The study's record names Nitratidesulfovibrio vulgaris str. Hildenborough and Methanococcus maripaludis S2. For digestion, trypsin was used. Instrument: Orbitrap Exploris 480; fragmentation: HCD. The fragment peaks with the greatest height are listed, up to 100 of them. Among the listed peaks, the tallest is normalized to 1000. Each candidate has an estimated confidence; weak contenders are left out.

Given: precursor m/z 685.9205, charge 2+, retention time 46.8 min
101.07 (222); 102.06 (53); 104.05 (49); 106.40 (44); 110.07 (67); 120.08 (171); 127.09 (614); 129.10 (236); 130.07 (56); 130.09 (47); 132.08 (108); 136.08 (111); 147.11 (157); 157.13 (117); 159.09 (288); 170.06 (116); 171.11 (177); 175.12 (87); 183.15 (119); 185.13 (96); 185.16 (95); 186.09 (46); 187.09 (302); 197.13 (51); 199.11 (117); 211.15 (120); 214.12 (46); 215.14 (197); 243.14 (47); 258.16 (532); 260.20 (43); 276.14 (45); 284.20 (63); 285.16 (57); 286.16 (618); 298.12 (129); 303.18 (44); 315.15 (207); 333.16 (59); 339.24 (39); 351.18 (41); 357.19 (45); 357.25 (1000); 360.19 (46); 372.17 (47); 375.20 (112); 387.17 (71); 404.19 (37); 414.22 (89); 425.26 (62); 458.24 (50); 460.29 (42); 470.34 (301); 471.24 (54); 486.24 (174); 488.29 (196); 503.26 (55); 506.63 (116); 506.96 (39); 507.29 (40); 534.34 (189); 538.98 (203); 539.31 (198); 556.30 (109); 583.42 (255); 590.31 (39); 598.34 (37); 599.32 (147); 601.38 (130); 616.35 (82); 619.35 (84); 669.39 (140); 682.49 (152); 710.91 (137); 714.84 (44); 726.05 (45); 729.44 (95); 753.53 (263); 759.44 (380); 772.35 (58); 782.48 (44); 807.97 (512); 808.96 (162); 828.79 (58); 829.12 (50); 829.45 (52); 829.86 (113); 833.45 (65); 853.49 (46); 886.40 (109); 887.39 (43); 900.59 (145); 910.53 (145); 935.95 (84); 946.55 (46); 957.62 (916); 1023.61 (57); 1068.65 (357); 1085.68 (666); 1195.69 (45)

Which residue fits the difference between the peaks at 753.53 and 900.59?
The match is phenylalanine (F): gap 147.06, residue mass 147.07.

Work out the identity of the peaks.
147.11 [y1 +K], 260.20 [y2 +L], 357.25 [y3 +P], 470.34 [y4 +L], 583.42 [y5 +L], 682.49 [y6 +V], 753.53 [y7 +A], 900.59 [y8 +F], 957.62 [y9 +G], 1085.68 [y10 +Q], 286.16 [b2 +VW], 414.22 [b3 +Q], 471.24 [b4 +G], 129.10 [y1-H2O], 130.09 [y1-NH3], 339.24 [y3-H2O], 1068.65 [y10-NH3], 258.16 [a2], 171.11 [int AV], 183.15 [int LP-CO], 186.09 [int QG], 211.15 [int LP], 276.14 [int GFA], 284.20 [int AVL], 315.15 [int WQ], 333.16 [int QGF], 372.17 [int WQG], 375.20 [int GFAV], 404.19 [int QGFA], 101.07 [Q immonium], 120.08 [F immonium], 159.09 [W immonium]

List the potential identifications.
#1 VWQGFAVLLPLK, near certain, 99%
Probable co-eluting peptide: ELPTPPPQTALGALLMHLR, 3+, precursor 685.72. Ions: 175.12 [y1], 243.14 [b2], 425.26 [y3], 556.30 [y4], 669.39 [y5], 782.48 [y6], 910.53 [y8]